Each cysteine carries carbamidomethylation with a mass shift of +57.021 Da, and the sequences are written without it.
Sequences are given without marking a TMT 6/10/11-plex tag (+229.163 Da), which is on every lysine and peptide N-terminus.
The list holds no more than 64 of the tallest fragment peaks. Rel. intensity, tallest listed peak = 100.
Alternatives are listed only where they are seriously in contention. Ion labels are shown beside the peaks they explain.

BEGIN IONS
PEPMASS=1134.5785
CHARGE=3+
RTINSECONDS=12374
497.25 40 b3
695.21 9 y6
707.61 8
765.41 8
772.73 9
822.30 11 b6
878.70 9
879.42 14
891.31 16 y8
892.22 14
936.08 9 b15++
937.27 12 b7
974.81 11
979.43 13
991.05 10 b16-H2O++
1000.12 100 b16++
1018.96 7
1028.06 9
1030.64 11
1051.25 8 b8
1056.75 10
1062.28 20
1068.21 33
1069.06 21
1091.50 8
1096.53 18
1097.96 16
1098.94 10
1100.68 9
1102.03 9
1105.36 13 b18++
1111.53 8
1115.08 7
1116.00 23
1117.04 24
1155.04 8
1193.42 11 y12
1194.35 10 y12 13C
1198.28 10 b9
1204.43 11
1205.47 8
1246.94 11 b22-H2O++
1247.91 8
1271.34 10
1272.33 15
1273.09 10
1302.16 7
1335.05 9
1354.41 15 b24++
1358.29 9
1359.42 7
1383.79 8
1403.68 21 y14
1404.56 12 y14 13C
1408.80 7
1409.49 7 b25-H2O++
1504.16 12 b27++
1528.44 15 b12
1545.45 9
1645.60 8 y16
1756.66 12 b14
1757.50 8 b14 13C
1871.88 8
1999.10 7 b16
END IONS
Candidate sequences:
- APVPIDDNFCGLDINQPLGGSTPVEGLTLY (prob. 90%)
Elemental formula: C149[13C]4H238N35[15N]O49S | Calculated monoisotopic mass: 3400.7064 Da | Mass error: +2.1 ppm | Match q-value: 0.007 | Organism: Mus musculus | Order not shown by the fragments: A1-V3, P4-D6, C10-L12, D13-I14, P17-L18, G19-T22, P23-V24, E25-L27, T28-Y30

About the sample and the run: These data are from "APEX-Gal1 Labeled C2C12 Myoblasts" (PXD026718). Sample species: Mus musculus. Conditions of this sample: strain: C2C12; material: myoblast cells; treatment: APEX-galectin-1 proximity labeling; extract: streptavidin enrichment of biotinylated proteins. Proteolysis was carried out with trypsin. Tandem mass spectra were obtained on Orbitrap Fusion by means of CID fragmentation. MS2 resolution: low (0.5 m/z tolerance).